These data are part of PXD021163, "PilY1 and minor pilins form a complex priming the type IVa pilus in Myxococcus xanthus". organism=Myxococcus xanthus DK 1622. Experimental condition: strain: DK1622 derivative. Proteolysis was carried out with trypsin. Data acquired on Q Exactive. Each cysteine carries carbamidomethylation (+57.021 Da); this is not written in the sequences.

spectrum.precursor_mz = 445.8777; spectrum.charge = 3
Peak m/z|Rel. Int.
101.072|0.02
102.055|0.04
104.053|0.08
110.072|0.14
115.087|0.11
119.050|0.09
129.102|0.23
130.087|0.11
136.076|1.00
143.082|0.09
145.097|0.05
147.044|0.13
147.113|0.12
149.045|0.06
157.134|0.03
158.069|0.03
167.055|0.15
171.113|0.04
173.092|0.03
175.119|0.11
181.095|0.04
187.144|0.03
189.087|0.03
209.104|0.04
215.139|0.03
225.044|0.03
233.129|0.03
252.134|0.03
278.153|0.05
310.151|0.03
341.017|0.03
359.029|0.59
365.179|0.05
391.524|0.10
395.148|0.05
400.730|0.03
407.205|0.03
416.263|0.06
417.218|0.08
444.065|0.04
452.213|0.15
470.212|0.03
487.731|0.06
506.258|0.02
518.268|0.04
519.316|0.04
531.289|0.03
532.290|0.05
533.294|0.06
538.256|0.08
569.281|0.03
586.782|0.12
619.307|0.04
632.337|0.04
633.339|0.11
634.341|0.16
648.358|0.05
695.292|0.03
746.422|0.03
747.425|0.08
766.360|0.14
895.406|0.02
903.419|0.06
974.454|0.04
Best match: YPTAHGACLSMK
Assignment confidence: 99%
Mods: only the fixed ones | Backbone bonds with an ion: 7 of 11 | Source protein: Peptidase M1 membrane alanine aminopeptidase domain-containing protein (MXAN_3159, Q1D7L1) | Location: 123-134 | Taxon: Myxococcus xanthus | Residues whose order the peaks leave open: G6-S10
Interpreted peaks:
- 104.053: M immonium
- 110.072: H immonium
- 129.102: y1-H2O
- 130.087: y1-NH3
- 136.076: Y immonium
- 147.113: y1
- 233.129: a2
- 278.153: y2
- 310.151: internal TAH
- 391.524: y11+++
- 407.205: internal PTAH
- 452.213: y8++
- 487.731: y9++
- 538.256: y10++
- 586.782: y11++
- 766.360: y7
- 903.419: y8
- 974.454: y9